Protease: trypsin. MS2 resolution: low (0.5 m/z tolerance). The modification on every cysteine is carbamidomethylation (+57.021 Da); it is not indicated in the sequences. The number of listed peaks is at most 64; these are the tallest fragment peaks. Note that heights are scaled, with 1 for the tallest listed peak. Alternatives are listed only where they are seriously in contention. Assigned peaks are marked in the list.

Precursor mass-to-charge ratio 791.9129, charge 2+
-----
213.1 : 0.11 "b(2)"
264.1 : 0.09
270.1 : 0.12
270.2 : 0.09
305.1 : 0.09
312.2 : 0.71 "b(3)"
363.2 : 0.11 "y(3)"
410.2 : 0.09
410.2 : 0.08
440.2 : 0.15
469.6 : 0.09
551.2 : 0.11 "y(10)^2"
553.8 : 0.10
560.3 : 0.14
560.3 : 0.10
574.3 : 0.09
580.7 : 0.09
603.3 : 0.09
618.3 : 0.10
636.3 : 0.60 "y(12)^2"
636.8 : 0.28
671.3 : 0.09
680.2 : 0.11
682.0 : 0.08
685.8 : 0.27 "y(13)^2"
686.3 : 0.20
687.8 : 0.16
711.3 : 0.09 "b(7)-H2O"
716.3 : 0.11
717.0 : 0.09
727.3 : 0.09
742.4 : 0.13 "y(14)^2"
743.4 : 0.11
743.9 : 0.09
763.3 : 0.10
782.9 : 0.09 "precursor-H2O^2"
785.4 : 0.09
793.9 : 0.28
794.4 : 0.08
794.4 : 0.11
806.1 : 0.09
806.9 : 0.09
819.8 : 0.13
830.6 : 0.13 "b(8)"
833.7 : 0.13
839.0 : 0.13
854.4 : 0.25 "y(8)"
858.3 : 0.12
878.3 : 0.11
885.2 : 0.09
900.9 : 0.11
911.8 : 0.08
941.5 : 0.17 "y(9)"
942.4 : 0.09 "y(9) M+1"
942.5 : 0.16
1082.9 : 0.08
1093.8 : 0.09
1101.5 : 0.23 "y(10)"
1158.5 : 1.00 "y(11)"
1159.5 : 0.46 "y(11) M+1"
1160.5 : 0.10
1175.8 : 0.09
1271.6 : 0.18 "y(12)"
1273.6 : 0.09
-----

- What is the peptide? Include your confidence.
  VLVIGCSTGYGLSTR - 99%

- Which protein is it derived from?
  Trans-2-enoyl-CoA reductase (TER, Q5EU90), residues 186 to 200.

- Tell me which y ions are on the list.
  y3, y8, y9, y10, y11, y12, y13 and y14.

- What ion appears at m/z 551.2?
  m/z 551.2 is assigned as y(10)^2, that is, the last 10 residues (CSTGYGLSTR), charge 2+.